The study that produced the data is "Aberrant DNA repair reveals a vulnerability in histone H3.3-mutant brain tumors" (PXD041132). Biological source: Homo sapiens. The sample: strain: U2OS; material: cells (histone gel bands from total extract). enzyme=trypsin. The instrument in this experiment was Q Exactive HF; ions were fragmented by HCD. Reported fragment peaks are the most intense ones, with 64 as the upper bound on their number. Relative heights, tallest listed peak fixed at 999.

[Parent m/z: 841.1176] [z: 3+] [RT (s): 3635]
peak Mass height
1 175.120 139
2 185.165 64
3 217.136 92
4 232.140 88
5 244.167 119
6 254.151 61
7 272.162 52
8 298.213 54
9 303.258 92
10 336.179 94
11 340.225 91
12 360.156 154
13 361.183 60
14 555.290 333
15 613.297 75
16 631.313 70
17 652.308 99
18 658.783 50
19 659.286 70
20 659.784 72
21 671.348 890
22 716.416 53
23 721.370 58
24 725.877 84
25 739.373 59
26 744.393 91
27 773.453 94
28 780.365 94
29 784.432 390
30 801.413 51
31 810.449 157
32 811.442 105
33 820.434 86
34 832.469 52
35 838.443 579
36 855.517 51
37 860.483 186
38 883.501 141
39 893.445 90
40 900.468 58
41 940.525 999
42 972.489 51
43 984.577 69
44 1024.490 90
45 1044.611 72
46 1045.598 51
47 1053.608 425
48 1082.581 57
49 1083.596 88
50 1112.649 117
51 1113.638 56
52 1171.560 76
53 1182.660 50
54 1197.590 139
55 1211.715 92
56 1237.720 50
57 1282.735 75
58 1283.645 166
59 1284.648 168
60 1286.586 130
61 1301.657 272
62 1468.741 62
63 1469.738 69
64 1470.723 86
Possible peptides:
- SRPVDPSVPFDSK[+56.0262]LGVIPNVEGR (prob. 90%)
Theoretical neutral mass: 2520.3336 Da
Precursor error: -1.1 ppm
Share of listed intensity explained: 62%
Bonds covered: 13 of 22
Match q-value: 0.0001
Observed mass: 2520.331 Da
What each peak is: y9 940.525, y6 671.348, b8 838.443, y10 1053.608, y7 784.432, b5 555.290, a8 810.449, int(PFD) 360.156, y8 883.501, y1 175.120, b11 1197.590, int(SK[+56.0262]-CO) 244.167, y6++ 336.179, int(PFDSK[+56.0262]L) 744.393, y2 232.140, b8-H2O 820.434, b13-H2O++ 725.877, int(PFDSK[+56.0262]) 631.313, b13 isotope 1469.738, b13 1468.741, int(SK[+56.0262]-H2O) 254.151, y3 361.183, b7 739.373, b7-H2O 721.370, int(K[+56.0262]L) 298.213, int(SK[+56.0262]) 272.162, y11 1237.720